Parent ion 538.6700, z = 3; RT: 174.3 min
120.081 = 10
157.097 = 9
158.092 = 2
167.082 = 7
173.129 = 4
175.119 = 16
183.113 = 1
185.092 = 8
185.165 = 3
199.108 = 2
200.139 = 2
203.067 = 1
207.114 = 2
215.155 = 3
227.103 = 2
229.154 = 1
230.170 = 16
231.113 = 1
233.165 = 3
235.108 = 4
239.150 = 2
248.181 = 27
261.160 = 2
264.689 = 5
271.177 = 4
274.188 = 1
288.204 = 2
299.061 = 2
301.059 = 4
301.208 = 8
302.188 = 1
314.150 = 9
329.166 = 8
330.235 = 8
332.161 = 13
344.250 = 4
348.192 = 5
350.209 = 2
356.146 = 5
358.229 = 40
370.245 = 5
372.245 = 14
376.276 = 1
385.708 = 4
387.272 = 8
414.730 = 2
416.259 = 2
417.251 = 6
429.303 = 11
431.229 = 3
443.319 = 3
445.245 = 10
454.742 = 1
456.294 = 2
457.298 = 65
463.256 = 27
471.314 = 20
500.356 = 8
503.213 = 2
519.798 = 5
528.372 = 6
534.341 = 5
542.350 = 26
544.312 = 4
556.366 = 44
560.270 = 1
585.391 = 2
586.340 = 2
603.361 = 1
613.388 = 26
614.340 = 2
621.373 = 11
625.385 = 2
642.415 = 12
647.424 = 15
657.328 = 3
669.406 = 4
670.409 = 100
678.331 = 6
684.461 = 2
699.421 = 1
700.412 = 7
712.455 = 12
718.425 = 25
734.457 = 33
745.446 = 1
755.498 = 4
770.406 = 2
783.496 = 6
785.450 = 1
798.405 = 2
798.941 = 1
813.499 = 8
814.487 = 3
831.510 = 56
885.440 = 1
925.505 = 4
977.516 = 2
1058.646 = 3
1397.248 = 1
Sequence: (tmt)-QVVNIPSFIVRL
Certainty: 99%
Other possibilities: n/a
PTMs: a TMT 6/10/11-plex tag on the N-terminus; Elemental formula: C73[13C]4H129N18[15N]O18; Theoretical neutral mass: 1612.9868 Da; Error: +0.9 ppm; Intensity explained: 61%; Bonds covered: 10 of 11; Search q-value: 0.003; Protein match: Small ribosomal subunit protein uS4 (RPS9, P46781); Protein's organism: Homo sapiens; Neutral mass: 1612.988 Da; Termini: one end was not made by the enzyme
Annotated peaks: 288.204 is y2, 387.272 is y3, 500.356 is y4, 647.424 is y5, 734.457 is y6, 831.510 is y7, 416.259 is y7++, 1058.646 is y9, 358.229 is b1, 457.298 is b2, 556.366 is b3, 670.409 is b4, 783.496 is b5, 271.177 is y2-NH3, 370.245 is y3-NH3, 813.499 is y7-H2O, 814.487 is y7-NH3, 330.235 is a1, 429.303 is a2, 528.372 is a3, 642.415 is a4, 755.498 is a5, 157.097 is internal PS-CO, 167.082 is internal PS-H2O, 185.092 is internal PS, 207.114 is internal SF-CO, 233.165 is internal FI-CO, 235.108 is internal SF, 261.160 is internal FI, 314.150 is internal PSF-H2O, 332.161 is internal PSF, 348.192 is internal SFI, 445.245 is internal IPSF, 544.312 is internal PSFIV, 700.412 is internal PSFIVR, 120.081 is immonium F, 230.170 is tag ion

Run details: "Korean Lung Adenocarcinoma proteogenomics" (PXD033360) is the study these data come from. This one is from Homo sapiens. Sample details: material: lung tissue; clinical group: never-smoker lung adenocarcinoma without EGFR or ALK alteration; extract: tryptic peptides, high-pH reversed-phase fraction, global proteome; fraction: 24. For digestion, trypsin was used. Precursors were fragmented using HCD; instrument: Q Exactive.